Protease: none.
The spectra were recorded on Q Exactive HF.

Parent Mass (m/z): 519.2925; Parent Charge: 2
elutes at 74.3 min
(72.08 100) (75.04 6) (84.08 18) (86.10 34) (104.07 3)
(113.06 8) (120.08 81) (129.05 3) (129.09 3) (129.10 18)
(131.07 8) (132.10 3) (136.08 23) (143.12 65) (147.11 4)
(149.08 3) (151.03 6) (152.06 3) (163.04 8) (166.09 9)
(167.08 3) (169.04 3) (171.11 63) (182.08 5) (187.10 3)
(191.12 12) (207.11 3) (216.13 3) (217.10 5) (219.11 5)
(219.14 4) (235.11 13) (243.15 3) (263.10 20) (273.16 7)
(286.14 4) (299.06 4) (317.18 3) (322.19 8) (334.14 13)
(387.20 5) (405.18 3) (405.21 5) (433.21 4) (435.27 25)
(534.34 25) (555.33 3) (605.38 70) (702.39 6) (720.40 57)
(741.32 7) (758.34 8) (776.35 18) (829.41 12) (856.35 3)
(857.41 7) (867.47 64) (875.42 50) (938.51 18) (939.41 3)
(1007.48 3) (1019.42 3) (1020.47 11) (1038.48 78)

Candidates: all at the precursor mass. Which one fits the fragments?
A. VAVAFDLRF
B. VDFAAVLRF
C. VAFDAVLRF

Option C, VAFDAVLRF.

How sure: 99%
Fragment assignments:
- 72.08: V immonium
- 86.10: L/I immonium
- 120.08: F immonium
- 143.12: a2
- 166.09: y1
- 171.11: b2
- 191.12: int(AF-CO)
- 219.11: int(AF)
- 235.11: int(FD-CO)
- 263.10: int(FD)
- 286.14: int(DAV)
- 322.19: y2
- 334.14: int(AFD)
- 405.18: int(AFDA)
- 405.21: a4
- 433.21: b4
- 435.27: y3
- 534.34: y4
- 605.38: y5
- 702.39: y6-H2O
- 720.40: y6
- 867.47: y7
- 938.51: y8